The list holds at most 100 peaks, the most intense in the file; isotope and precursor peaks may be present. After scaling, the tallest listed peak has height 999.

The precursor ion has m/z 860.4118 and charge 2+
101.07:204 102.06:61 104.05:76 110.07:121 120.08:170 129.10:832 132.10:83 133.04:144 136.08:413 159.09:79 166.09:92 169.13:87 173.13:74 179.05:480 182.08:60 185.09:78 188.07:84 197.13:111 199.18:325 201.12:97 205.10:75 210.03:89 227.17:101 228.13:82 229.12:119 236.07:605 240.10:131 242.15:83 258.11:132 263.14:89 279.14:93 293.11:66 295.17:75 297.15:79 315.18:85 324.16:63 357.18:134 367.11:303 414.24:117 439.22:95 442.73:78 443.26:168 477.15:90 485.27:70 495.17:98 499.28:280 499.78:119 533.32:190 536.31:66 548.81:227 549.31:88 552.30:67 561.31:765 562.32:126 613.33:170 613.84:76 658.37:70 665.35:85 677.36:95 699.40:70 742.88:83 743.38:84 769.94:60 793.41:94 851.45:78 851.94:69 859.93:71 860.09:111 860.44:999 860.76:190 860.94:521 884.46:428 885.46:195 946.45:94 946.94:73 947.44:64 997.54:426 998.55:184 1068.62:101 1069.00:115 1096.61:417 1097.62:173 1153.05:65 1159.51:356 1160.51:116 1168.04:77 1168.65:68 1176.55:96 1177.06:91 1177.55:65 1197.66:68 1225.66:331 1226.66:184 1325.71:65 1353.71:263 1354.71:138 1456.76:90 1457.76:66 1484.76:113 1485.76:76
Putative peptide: ASRVFPPEIVEQMGC[Carbamidomethyl]
Confidence: 99%
Could also be: none
Mods: carbamidomethylation on C15
Molecular formula: C74H118N20O23S2
Monoisotopic mass: 1718.8120 Da
Matched intensity: 58%
Backbone bonds with an ion: 11 of 14
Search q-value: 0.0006
Protein: Vesicle-fusing ATPase (NSF, P46459)
Observed mass: 1718.809 Da
Residues the ladder does not order: A1-R3, P7-E8
Ions assigned:
y1 179.05
y2 236.07
y3 367.11
y4 495.17
y10 1159.51
b3 315.18
b4 414.24
b5 561.31
b6 658.37
b8 884.46
b8^2+ 442.73
b9 997.54
b9^2+ 499.28
b10 1096.61
b10^2+ 548.81
b11 1225.66
b11^2+ 613.33
b12 1353.71
b12^2+ 677.36
b13 1484.76
b13^2+ 742.88
a5 533.32
a10 1068.62
a11 1197.66
a12 1325.71
a13 1456.76
int VE-CO 201.12
int VE 229.12
int EQ-H2O 240.10
int EQ 258.11
int PPE 324.16
int VEQ 357.18
int PPEIV 536.31
int PPEIVE 665.35
Imm-Q 101.07
Imm-E 102.06
Imm-M 104.05
Imm-F 120.08
Imm-C(cam) 133.04
b9^2+ iso1 499.78
b10^2+ iso1 549.31
b5 iso1 562.32
b11^2+ iso1 613.84
b13^2+ iso1 743.38
b8 iso1 885.46
b9 iso1 998.55
b10 iso1 1097.62
y10 iso1 1160.51
b11 iso1 1226.66
b12 iso1 1354.71
a13 iso1 1457.76
b13 iso1 1485.76

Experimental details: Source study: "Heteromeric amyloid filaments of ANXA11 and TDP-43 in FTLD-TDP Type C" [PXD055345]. In terms of species, the sample is from Homo sapiens. The digesting enzyme was chymotrypsin. How were the spectra acquired? On Q Exactive Plus, using HCD.